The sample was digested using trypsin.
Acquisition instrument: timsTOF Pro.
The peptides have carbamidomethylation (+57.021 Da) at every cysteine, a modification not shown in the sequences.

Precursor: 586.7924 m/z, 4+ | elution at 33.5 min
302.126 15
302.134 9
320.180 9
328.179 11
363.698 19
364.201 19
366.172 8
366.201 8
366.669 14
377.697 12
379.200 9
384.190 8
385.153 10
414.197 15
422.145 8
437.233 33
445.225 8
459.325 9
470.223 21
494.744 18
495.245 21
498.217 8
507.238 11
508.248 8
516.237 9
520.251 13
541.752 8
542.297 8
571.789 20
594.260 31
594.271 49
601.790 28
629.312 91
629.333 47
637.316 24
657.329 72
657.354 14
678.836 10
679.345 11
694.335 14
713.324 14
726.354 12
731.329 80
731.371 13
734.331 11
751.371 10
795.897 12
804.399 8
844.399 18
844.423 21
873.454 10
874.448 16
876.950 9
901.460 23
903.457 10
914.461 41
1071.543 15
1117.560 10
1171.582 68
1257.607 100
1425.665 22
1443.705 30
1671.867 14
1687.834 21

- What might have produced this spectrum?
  {"DKRGEAPFSVDANLLHSSSEGK": "99%"}

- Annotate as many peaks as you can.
  int(SVD)	302.134
y7^2	366.172
b7^2	377.697
y8-NH3^2	414.197
b9^2	494.744
b9^2 iso1	495.245
y5	507.238
y11^2	571.789
y6	594.271
b11^2	601.790
y12^2	629.312
a6	629.333
b12^2	637.316
b6	657.329
y13^2	678.836
b13^2	694.335
y7-H2O	713.324
y7	731.329
y15^2	795.897
y8	844.423
a8	873.454
b8	901.460
y10	1071.543
y12	1257.607
y14	1443.705
y16	1687.834

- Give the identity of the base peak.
  At m/z 1257.607 the ion is y12, which denotes the last 12 residues (DANLLHSSSEGK), charge 1+.